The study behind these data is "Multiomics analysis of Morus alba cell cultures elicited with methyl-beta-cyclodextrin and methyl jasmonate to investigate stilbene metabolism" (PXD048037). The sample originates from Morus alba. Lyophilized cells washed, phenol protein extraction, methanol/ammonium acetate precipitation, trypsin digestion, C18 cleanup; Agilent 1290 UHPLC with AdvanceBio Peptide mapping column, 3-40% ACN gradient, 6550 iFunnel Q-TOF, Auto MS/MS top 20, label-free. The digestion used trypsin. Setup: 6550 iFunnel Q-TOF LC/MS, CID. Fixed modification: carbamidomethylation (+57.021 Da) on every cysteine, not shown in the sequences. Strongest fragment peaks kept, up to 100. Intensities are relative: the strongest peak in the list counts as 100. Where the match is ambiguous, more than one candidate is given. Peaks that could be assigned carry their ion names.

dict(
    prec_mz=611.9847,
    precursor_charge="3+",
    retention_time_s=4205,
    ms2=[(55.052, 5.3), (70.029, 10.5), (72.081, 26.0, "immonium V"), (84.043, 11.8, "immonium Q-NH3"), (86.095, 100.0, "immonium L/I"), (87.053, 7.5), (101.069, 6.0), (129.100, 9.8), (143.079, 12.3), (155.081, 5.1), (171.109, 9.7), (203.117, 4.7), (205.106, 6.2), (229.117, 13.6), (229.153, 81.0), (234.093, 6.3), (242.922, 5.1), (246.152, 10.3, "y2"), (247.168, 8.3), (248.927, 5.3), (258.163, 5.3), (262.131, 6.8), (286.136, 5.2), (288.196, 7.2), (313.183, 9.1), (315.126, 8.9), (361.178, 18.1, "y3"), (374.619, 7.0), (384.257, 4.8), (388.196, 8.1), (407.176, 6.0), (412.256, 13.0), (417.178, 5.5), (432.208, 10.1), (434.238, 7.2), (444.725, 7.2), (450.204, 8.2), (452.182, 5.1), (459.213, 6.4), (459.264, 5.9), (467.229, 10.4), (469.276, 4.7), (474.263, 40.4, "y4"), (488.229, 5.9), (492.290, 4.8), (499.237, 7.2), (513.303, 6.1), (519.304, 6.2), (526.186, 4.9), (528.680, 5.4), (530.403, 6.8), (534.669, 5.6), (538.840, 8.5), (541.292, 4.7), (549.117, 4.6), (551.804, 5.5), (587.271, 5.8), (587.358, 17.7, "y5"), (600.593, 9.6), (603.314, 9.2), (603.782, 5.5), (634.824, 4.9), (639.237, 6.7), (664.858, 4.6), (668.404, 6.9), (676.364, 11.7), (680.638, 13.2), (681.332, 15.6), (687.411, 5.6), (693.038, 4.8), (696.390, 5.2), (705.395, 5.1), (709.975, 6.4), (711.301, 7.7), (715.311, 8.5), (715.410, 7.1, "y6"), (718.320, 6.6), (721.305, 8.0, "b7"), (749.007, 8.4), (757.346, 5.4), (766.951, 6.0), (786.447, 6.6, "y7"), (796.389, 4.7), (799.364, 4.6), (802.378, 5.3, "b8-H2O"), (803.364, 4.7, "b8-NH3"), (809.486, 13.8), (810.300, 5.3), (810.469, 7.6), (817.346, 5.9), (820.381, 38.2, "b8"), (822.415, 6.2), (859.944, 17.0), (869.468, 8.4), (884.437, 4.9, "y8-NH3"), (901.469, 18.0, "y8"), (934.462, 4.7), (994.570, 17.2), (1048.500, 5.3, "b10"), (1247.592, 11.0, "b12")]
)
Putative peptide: YGLASDNVIDAQLIDAR [high]
Modified residues: none; Molecular formula: C79H128N22O28; Theoretical neutral mass: 1832.9268 Da; Error: +3.0 ppm; Share of listed intensity explained: 33%; Cleavages seen: 9 of 16; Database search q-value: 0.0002; From protein: DA protein (A0A6C0TJ96); Location: 199-215; Measured neutral mass: 1832.932 Da; Order taken from the database: Y1-N7, A16-R17